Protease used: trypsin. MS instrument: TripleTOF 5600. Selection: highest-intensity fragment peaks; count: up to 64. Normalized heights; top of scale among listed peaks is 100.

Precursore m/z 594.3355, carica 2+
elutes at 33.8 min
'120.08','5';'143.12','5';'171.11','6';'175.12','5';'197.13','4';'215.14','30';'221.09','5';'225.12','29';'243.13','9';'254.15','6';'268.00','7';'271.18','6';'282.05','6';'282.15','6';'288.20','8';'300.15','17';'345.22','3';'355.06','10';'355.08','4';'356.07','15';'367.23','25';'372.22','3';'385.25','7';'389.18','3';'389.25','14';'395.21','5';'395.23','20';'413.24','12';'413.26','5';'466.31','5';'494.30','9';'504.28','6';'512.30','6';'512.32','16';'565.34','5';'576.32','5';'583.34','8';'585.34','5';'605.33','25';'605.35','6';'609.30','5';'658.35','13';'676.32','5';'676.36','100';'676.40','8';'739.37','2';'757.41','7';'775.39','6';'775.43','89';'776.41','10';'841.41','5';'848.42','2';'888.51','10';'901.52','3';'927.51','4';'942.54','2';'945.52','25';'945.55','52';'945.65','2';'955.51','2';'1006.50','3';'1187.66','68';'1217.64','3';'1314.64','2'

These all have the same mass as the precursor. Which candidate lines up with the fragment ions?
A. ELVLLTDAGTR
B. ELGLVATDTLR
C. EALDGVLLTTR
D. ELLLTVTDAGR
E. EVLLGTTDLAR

(B)

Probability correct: 0.99
Fragment ions: 143.12: internal-LG-CO, 171.11: internal-LG, 175.12: y1, 215.14: a2, 225.12: b2-H2O, 243.13: b2, 271.18: y2-NH3, 282.15: b3-H2O, 288.20: y2, 300.15: b3, 372.22: y3-NH3, 385.25: a4, 389.25: y3, 395.23: b4-H2O, 413.24: b4, 494.30: b5-H2O, 504.28: y4, 565.34: b6-H2O, 583.34: b6, 585.34: precursor-H2O(2+), 605.33: y5, 658.35: y6-H2O, 676.36: y6, 757.41: y7-H2O, 775.43: y7, 888.51: y8, 927.51: y9-H2O, 945.55: y9, 1187.66: precursor